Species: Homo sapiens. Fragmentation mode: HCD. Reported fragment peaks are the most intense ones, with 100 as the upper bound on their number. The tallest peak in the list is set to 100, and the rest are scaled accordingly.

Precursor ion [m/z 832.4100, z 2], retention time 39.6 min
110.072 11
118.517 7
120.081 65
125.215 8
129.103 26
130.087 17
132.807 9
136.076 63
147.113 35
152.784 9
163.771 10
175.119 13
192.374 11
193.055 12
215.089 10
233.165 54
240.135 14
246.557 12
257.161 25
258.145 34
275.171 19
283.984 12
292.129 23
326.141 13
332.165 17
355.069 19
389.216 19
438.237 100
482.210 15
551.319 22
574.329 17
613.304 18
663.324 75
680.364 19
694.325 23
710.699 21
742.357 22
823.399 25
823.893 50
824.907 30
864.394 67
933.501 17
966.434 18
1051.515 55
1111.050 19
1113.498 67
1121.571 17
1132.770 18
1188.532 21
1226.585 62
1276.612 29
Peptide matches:
1. FLQSHENQEIYQK: 0.99
Modified residues: none | Monoisotopic mass: 1662.8002 Da | Mass error: +3.2 ppm | Matched intensity: 66% | Cleavages seen: 8 of 12
Assignments: 110.072 = imm H, 120.081 = imm F, 129.103 = y1-18, 130.087 = y1-17, 136.076 = imm Y, 147.113 = y1, 233.165 = a2, 257.161 = y2-18, 258.145 = y2-17, 275.171 = y2, 292.129 = internal YQ, 389.216 = b3, 438.237 = y3, 551.319 = y4, 613.304 = b5, 663.324 = y5-17, 680.364 = y5, 742.357 = b6, 823.399 = precursor-18^2, 823.893 = precursor-17^2, 966.434 = b8-18, 1051.515 = y8, 1113.498 = b9, 1226.585 = b10